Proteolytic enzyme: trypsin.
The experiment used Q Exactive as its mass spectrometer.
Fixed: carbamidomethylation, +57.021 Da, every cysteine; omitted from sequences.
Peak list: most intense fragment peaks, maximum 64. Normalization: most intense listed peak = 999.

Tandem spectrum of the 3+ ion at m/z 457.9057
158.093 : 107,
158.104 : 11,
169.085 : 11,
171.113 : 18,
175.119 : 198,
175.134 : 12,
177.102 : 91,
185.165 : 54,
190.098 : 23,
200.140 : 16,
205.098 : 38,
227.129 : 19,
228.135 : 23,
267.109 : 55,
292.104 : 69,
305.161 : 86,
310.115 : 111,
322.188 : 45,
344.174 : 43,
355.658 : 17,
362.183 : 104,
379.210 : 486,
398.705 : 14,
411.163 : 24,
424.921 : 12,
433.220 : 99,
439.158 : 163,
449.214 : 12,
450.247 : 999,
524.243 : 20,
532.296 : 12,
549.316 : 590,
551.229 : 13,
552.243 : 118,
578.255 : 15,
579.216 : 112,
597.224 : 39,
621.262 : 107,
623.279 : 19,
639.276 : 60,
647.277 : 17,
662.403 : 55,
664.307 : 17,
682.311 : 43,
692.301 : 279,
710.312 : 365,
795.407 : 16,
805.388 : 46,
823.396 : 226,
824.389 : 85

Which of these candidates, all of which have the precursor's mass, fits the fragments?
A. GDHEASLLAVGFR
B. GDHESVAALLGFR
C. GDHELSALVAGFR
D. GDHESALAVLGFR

Candidate C: GDHELSALVAGFR. The b and y ions that match come to 11 for A, 5 for B, 13 for C and 9 for D.

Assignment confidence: secure, 99%
Assignments: 158.093 = y1-NH3+ | 171.113 = int VA | 175.119 = y1+ | 177.102 = int GF-CO | 205.098 = int GF | 228.135 = int VAG | 267.109 = int HE | 292.104 = b3-H2O+ | 305.161 = y2-NH3+ | 310.115 = b3+ | 322.188 = y2+ | 355.658 = b7++ | 362.183 = y3-NH3+ | 379.210 = y3+ | 411.163 = a4+ | 433.220 = y4-NH3+ | 439.158 = b4+ | 450.247 = y4+ | 549.316 = y5+ | 552.243 = b5+ | 621.262 = b6-H2O+ | 639.276 = b6+ | 662.403 = y6+ | 692.301 = b7-H2O+ | 710.312 = b7+ | 795.407 = a8+ | 805.388 = b8-H2O+ | 823.396 = b8+